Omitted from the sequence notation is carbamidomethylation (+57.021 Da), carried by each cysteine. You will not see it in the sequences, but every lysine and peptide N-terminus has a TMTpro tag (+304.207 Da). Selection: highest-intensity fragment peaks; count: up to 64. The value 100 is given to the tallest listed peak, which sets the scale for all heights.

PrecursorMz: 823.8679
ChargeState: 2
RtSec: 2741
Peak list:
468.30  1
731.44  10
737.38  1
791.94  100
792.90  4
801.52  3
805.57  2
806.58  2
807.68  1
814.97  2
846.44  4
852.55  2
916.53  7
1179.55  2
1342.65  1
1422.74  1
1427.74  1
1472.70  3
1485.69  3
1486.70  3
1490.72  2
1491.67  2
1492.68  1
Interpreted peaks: 731.44 [y5]; 801.52 [b4]; 814.97 [p-H2O++]; 846.44 [y6]; 916.53 [b5]; 1179.55 [y9]; 1472.70 [b9]
Proposed peptide: YAM[Oxidation]DDYTYER
Confidence: fairly high
Mods: oxidation on M3; Molecular formula: C66[13C]7H104N14[15N]2O25S; Error: -2.6 ppm; Intensity explained: 19%; Cleavages seen: 4 of 9; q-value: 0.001

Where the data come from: This sample is of Streptomyces venezuelae origin. Enzyme: trypsin. Instrument: Orbitrap Eclipse; fragmentation: CID. MS2 resolution: low (0.5 m/z tolerance).